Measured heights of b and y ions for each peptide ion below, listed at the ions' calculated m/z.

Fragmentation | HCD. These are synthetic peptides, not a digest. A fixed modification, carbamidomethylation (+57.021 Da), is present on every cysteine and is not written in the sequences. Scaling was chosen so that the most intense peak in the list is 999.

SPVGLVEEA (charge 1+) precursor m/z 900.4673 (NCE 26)
185.092 60 b2
219.098 30 y2
284.160 120 b3
341.182 360 b4
348.140 80 y3
447.209 50 y4
454.266 999 b5
553.334 909 b6
560.293 30 y5
617.314 80 y6
682.377 509 b7
716.383 30 y7
811.420 410 b8
813.435 60 y8

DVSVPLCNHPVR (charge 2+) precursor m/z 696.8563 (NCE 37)
175.119 70 y1
215.103 330 b2
274.187 10 y2
302.135 240 b3
371.240 180 y3
391.690 30 y6^2
448.232 50 y7^2
496.758 200 y8^2
508.299 80 y4
782.373 170 y6
895.457 100 y7
992.509 999 y8
1091.578 40 y9
1178.610 80 y10

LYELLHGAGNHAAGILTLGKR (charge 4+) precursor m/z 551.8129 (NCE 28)
175.119 87 y1
237.163 37 y4^2
277.155 237 b2
287.687 50 y5^2
344.229 37 y6^2
360.235 200 y3
379.568 25 y11^3
406.197 150 b3
429.282 25 y8^2
464.801 50 y9^2
468.905 50 b14^3
473.319 150 y4
479.276 87 y15^3
500.319 75 y10^2
519.281 87 b4
524.962 300 y16^3
534.777 25 b10^2
562.657 162 y17^3
568.849 25 y11^2
574.367 275 y5
600.352 162 y18^3
603.307 62 b11^2
632.365 37 b5
638.825 50 b12^2
643.366 999 y19^3
654.381 37 y13^2
674.344 37 b13^2
687.451 175 y6
689.899 37 y14^2
697.720 774 y20^3
702.855 237 b14^2
718.410 250 y15^2
759.397 200 b15^2
769.424 25 b6
786.940 137 y16^2
800.535 25 y7
815.939 62 b16^2
843.482 50 y17^2
857.557 100 y8
866.462 37 b17^2
928.594 200 y9
999.631 37 y10
1068.547 25 b10

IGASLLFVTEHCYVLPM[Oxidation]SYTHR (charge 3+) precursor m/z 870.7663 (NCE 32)
171.113 639 b2
175.119 380 y1
242.150 260 b3
312.178 90 y2
329.182 400 b4
413.226 130 y3
442.266 220 b5
454.208 350 y7^2
510.750 90 y8^2
663.321 100 y5
746.369 120 b13^2
905.406 140 y14^2
907.409 999 y7
954.940 110 y15^2
1020.493 360 y8
1028.474 360 y16^2
1085.016 300 y17^2
1119.562 220 y9
1220.593 130 y20^2
1282.625 110 y10
1442.656 130 y11

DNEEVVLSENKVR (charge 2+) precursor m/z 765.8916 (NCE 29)
175.119 100 y1
230.077 330 b2
274.187 60 y2
359.120 320 b3
402.282 40 y3
423.246 30 y7^2
472.780 60 y8^2
488.162 500 b4
516.325 120 y4
522.314 70 y9^2
586.835 80 y10^2
587.231 280 b5
645.368 130 y5
651.357 90 y11^2
686.299 100 b6
708.378 80 y12^2
732.400 679 y6
799.383 20 b7
845.484 879 y7
944.552 999 y8
1043.621 420 y9
1172.663 200 y10
1301.706 60 y11
1356.664 20 b12

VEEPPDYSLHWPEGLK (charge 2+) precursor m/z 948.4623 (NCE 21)
229.118 40 b2
317.218 20 y3
358.161 20 b3
543.314 80 y5
667.293 20 b6
729.393 50 y6
769.886 999 y13^2
830.357 30 b7
834.407 140 y14^2
866.452 20 y7
875.410 30 b15^2
898.928 20 y15^2
979.536 10 y8
1030.473 20 b9
1066.568 20 y9
1167.532 30 b10
1229.631 50 y10
1353.611 70 b11
1441.711 50 y12
1538.764 40 y13

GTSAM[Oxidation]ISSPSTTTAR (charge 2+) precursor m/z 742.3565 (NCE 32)
159.076 20 b2
175.119 30 y1
246.108 20 b3
246.156 20 y2
317.146 40 b4
347.204 30 y3
367.196 20 y7^2
448.251 30 y4
464.181 60 b5
577.265 20 b6
584.287 20 y11^2
636.331 30 y6
733.384 509 y7
820.416 380 y8
907.448 999 y9
1020.532 440 y10
1167.567 120 y11
1238.604 10 y12

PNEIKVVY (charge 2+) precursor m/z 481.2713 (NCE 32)
182.081 999 y1
212.103 500 b2
281.150 290 y2
341.146 539 b3
341.200 360 b6^2
390.734 110 b7^2
454.230 450 b4
508.313 160 y4
582.325 240 b5
621.397 80 y5
681.393 390 b6
750.440 80 y6
780.461 100 b7
864.483 190 y7

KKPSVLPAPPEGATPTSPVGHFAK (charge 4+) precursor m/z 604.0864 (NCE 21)
257.197 12 b2
327.221 123 b6^2
375.747 62 b7^2
378.214 123 y7^2
411.266 321 b8^2
421.730 37 y8^2
459.792 197 b9^2
508.319 12 b10^2
520.780 74 y10^2
531.607 999 y16^3
540.350 37 b5
559.299 25 y5
571.304 12 y11^2
572.840 12 b11^2
587.637 296 y18^3
601.351 12 b12^2
625.332 37 y19^3
635.333 37 y13^2
636.869 37 b13^2
653.434 197 b6
687.393 86 b14^2
699.854 12 y14^2
719.716 12 y22^3
748.381 370 y15^2
755.420 74 y7
756.411 25 b23^3
786.443 37 b16^2
796.907 481 y16^2
821.524 395 b8
829.959 49 b17^2
832.426 62 y17^2
842.452 25 y8
880.952 210 y18^2
1040.552 37 y10

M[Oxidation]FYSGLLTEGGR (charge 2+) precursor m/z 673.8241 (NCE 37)
175.119 90 y1
232.140 20 y2
289.162 310 y3
295.111 380 b2
418.204 100 y4
458.174 250 b3
519.252 300 y5
632.336 350 y6
745.420 120 y7
802.442 450 y8
889.474 999 y9
1052.537 749 y10
1199.605 130 y11

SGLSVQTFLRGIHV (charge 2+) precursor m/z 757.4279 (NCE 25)
255.145 799 y2
628.859 400 y11^2
698.888 999 b13^2
942.552 200 y8
1070.611 400 y9
1259.711 599 b12